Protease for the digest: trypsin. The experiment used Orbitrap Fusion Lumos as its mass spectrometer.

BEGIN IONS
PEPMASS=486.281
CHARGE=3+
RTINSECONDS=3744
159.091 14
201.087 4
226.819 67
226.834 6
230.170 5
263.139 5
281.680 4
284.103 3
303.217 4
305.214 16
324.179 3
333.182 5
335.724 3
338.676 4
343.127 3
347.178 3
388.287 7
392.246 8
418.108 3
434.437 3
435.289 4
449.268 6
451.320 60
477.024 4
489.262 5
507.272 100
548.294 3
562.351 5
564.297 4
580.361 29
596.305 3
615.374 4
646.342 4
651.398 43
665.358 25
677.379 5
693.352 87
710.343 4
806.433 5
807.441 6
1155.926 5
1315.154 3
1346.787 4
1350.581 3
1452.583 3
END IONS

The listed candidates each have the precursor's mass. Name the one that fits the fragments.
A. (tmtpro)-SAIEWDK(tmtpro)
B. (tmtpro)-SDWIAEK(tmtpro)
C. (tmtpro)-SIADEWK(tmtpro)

Answer: B, (tmtpro)-SDWIAEK(tmtpro). Matching the b and y ions to the spectrum gives 2 for A, 7 for B and 2 for C.

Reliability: 0.99
Peak annotations: 451.320: y1, 580.361: y2, 651.398: y3, 392.246: b1, 507.272: b2, 693.352: b3, 806.433: b4, 562.351: y2-H2O, 281.680: y2-H2O^2, 489.262: b2-H2O, 665.358: a3, 201.087: AE internal, 159.091: imm(W), 305.214: cleaved tag